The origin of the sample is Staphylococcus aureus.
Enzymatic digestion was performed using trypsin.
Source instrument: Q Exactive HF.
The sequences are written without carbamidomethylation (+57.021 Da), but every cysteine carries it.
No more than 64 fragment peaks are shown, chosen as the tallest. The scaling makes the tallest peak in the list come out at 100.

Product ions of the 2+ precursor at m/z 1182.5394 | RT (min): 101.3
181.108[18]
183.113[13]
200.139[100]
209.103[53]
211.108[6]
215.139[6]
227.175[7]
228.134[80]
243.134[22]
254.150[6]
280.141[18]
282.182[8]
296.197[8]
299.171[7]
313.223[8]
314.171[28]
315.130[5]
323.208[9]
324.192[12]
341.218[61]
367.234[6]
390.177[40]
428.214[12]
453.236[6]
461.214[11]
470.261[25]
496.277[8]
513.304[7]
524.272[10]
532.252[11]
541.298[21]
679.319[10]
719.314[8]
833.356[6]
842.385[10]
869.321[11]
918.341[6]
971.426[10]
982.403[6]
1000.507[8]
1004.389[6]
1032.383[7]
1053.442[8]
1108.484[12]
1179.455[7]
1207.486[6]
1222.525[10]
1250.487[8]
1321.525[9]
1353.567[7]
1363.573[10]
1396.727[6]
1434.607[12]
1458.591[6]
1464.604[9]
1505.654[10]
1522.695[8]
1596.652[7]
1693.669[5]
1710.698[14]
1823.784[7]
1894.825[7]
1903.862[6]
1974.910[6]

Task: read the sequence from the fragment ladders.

The precursor's neutral mass is 2363.064 Da, given m/z 1182.5394 and charge 2+.

y ladder from the C-terminus, baseline water + proton = 19.018:
y ion 390.177: +371.159 = unidentified residues
y ion 461.214: +71.037 = A
y ion 532.252: +71.038 = A
y ion 679.319: +147.067 = F
y ion 842.385: +163.066 = Y
y ion 971.426: +129.041 = E
y ion 1108.484: +137.058 = H
y ion 1222.525: +114.041 = N
y ion 1353.567: +131.042 = M
y ion 1596.652: +243.085 = a gap consistent with D + Q, or E + N, or G + W
y ion 1710.698: +114.046 = N
y ion 1823.784: +113.086 = L/I
y ion 1894.825: +71.041 = A
From the final y ion to the whole peptide (MH+): 469.25 = unidentified residues

b fragments, read from the N-terminus, starting with one proton (1.007):
b2 228.134: +227.127 = a gap consistent with A + R, or L/I + N, or Q + V
b3 341.218: +113.084 = L/I
b4 470.261: +129.043 = E
b5 541.298: +71.037 = A
b ion 1522.695: +981.397 = unidentified residues
b ion 1903.862: +381.167 = unidentified residues
b ion 1974.910: +71.048 = A
From the last b ion to the whole peptide (MH+ - H2O): 371.15 = unidentified residues

Putting the steps together: <227.127>LEALN<243.085>MNHEYFAA<371.159>. This is not a full sequence. I and L are not distinguished.

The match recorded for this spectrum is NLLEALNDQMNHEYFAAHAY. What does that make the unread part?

The gap of 227.127 is NL, calculated 227.127.
The gap of 243.085 is DQ, calculated 243.086.
The gap of 371.159 is HAY, calculated 371.159.
Total: 2363.064 Da calculated, 2363.064 Da from the precursor.

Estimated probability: 99%
Explained peaks: 390.177 y3, 461.214 y4, 532.252 y5, 679.319 y6, 842.385 y7, 971.426 y8, 1108.484 y9, 1222.525 y10, 1353.567 y11, 1596.652 y13, 1710.698 y14, 1823.784 y15, 1894.825 y16, 228.134 b2, 341.218 b3, 470.261 b4, 541.298 b5, 1522.695 b13, 1903.862 b16, 1974.910 b17, 1464.604 y12-NH3, 1693.669 y14-NH3, 211.108 b2-NH3, 323.208 b3-H2O, 324.192 b3-NH3, 453.236 b4-NH3, 524.272 b5-NH3, 200.139 a2, 313.223 a3, 513.304 a5, 181.108 internal AH-CO, 209.103 internal AH, 215.139 internal LE-CO, 227.175 internal LL, 243.134 internal LE, 280.141 internal AAH, 299.171 internal ALN, 314.171 internal LEA, 428.214 internal EALN